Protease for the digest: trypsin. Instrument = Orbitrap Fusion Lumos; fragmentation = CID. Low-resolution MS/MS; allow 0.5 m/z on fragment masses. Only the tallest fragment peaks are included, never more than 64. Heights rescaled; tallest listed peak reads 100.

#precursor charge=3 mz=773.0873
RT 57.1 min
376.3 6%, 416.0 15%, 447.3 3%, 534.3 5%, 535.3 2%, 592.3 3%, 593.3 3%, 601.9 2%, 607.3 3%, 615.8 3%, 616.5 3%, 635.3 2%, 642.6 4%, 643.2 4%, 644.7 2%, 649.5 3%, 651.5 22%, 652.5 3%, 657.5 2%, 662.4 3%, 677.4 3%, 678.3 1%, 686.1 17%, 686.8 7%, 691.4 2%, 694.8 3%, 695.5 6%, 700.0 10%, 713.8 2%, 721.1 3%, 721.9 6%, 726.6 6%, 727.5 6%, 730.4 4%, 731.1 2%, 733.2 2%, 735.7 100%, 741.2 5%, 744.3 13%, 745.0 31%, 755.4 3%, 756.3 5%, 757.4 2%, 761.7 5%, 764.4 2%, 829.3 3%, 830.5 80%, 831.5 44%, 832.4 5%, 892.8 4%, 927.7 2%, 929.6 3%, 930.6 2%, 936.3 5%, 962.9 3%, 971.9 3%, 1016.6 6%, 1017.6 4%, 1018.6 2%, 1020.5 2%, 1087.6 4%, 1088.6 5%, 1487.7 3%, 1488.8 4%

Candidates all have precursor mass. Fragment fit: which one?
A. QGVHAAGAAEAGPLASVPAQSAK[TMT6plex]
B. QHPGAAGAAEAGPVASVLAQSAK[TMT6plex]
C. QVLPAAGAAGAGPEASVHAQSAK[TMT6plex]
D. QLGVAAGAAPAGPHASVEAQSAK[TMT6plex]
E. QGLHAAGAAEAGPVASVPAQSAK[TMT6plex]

A, peptide QGVHAAGAAEAGPLASVPAQSAK[TMT6plex].

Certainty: very high, 99%
Identified fragments: 376.3: y1 | 416.0: y6(2+) | 447.3: y2 | 534.3: y3 | 593.3: a7 | 615.8: b14(2+) | 649.5: y11(2+) | 651.5: b15(2+) | 662.4: y4 | 686.1: b16-H2O(2+) | 694.8: b16(2+) | 735.7: b17-H2O(2+) or b17-NH3(2+) | 744.3: b17(2+) | 830.5: y6 | 831.5: y6+i | 929.6: y7 | 930.6: y7+i | 1016.6: y8 | 1017.6: y8+i | 1020.5: b12 | 1087.6: y9 | 1487.7: b17